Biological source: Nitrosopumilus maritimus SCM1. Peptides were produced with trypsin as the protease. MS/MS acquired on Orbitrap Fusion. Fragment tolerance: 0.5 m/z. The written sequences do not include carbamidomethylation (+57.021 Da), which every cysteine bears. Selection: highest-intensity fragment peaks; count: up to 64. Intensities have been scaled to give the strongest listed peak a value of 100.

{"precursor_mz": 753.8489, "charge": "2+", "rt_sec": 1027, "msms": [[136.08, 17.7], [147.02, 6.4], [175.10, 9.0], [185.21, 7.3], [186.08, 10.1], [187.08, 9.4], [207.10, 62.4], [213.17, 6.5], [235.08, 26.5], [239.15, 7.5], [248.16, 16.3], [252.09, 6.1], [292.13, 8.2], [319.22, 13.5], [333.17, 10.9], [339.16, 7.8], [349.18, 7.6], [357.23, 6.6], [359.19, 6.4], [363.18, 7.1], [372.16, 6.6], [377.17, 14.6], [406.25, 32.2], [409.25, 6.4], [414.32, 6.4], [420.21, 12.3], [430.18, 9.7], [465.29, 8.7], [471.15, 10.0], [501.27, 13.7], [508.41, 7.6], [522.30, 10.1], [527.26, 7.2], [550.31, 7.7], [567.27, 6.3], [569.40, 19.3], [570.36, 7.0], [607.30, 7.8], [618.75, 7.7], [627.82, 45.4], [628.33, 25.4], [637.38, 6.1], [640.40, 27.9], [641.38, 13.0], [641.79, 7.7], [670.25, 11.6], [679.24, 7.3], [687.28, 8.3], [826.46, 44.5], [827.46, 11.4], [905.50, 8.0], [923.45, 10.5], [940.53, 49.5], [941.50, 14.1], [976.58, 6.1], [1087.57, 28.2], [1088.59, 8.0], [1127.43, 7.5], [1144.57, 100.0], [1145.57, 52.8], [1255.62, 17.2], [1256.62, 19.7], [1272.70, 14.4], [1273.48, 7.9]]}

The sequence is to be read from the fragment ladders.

The 2+ precursor ion, m/z 753.8489, has neutral mass 1505.683 Da.

With water plus a proton (19.018) as the starting point, the y ladder from the C-terminus reads:
y1 147.02: +128.00 = K/Q
y2 248.16: +101.14 = T
y3 319.22: +71.06 = A
y4 406.25: +87.03 = S
y5 569.40: +163.15 = Y
y6 640.40: +71.00 = A
y 826.46: +186.06 = maybe W, or A + D, or E + G, or S + V; order not shown
y 940.53: +114.07 = N
y 1087.57: +147.04 = F
y 1144.57: +57.00 = G
y 1272.70: +128.13 = K/Q
Final y -> MH+: 233.99 = maybe A + Y, or F + S, or H + P, or M(+15.99) + S; order not shown

We read the b series from the N-terminus, starting from a proton (1.007):
b2 235.08: +234.07 = maybe A + Y, or F + S, or H + P, or M(+15.99) + S; order not shown
b3 363.18: +128.10 = K/Q
b4 420.21: +57.03 = G
b5 567.27: +147.06 = F

Result: {234.07}(K/Q)GFN{186.06}AYSAT(K/Q), incomplete where a mass is shown.

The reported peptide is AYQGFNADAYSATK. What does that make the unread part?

234.07 = AY (calculated 234.100)
186.06 = AD (calculated 186.064)
Total: 1505.679 Da calculated, 1505.683 Da from the precursor.

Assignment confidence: high, 99%
Identified fragments:
mz,ion
147.02,y1
248.16,y2
319.22,y3
406.25,y4
569.40,y5
640.40,y6
826.46,y8
940.53,y9
1087.57,y10
1144.57,y11
1272.70,y12
235.08,b2
363.18,b3
420.21,b4
567.27,b5
923.45,y9-NH3
1255.62,y12-NH3
627.82,y12-H2O^2
550.31,b5-NH3
207.10,a2
136.08,imm. Y
570.36,y5 isotope
641.38,y6 isotope
827.46,y8 isotope
941.50,y9 isotope
1088.59,y10 isotope
1145.57,y11 isotope